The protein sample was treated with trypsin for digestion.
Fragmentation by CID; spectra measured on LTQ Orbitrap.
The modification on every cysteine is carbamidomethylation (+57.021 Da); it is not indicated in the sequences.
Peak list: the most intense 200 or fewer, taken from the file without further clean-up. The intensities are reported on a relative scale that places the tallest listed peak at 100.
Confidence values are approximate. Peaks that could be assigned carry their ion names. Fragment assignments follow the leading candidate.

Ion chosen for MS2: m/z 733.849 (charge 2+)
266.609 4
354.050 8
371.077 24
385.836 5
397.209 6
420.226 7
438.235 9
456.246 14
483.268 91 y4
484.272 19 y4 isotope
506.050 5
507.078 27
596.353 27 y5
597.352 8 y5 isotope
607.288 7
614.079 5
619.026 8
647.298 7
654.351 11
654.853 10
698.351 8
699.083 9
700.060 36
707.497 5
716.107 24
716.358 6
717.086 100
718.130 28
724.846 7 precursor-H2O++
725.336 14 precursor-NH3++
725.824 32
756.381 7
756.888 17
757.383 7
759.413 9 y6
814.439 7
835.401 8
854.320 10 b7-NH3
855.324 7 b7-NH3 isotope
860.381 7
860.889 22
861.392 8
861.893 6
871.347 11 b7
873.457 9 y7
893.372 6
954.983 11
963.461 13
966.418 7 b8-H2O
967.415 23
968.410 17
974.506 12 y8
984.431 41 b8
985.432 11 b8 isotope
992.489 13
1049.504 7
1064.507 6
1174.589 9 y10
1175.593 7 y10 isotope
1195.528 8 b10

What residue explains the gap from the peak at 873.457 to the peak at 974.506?
Gap of 101.049 observed, consistent with residue mass 101.048 for threonine (T).

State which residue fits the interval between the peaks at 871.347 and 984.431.
The gap amounts to 113.084; the matching residue is leucine or isoleucine (L/I) at residue mass 113.084.

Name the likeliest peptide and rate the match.
YEAETNYIPNPR
P(correct): 99%

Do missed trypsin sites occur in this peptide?
No, none.

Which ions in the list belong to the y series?
y4, y5, y6, y7, y8 and y10.